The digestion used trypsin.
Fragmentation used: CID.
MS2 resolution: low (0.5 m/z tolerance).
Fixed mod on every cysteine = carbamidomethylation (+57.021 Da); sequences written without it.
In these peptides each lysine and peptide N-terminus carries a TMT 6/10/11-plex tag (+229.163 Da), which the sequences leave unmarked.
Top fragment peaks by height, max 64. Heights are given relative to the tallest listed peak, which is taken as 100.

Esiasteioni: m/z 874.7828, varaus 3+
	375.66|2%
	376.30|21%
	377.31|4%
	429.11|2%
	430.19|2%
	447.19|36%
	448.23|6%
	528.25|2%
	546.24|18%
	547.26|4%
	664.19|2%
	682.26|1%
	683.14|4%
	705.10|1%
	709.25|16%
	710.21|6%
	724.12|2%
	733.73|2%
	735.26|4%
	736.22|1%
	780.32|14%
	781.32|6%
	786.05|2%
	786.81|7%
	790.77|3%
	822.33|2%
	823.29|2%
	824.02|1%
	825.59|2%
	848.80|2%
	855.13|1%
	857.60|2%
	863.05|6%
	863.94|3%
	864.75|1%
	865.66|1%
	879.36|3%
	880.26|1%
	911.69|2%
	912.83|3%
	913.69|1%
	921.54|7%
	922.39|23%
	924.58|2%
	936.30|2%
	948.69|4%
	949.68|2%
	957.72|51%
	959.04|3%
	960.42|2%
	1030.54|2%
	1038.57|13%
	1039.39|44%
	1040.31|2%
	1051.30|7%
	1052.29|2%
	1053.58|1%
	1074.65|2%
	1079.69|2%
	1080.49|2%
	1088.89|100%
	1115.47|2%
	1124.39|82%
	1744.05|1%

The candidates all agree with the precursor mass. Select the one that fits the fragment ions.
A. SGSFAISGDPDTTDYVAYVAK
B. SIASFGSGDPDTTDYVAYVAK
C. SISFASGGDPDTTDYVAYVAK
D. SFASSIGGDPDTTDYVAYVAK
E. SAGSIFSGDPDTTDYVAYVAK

The answer is C.

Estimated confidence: 0.99
Annotated peaks: 1088.89 b19^2, 1124.39 b20^2, 957.72 b17^2, 1039.39 b18^2, 447.19 y2, 922.39 b16^2, 376.30 y1, 546.24 y3, 709.25 y4, 780.32 y5, 786.81 y12^2, 1051.30 b9, 781.32 y5 isotope, 710.21 y4 isotope, 448.23 y2 isotope, 735.26 b5, 683.14 b12^2, 377.31 y1 isotope, 547.26 y3 isotope, 912.83 b16-H2O^2, 790.77 b14^2, 664.19 b4, 822.33 b6, 1052.29 b9 isotope, 733.73 b13^2, 724.12 b13-H2O^2, 736.22 b5 isotope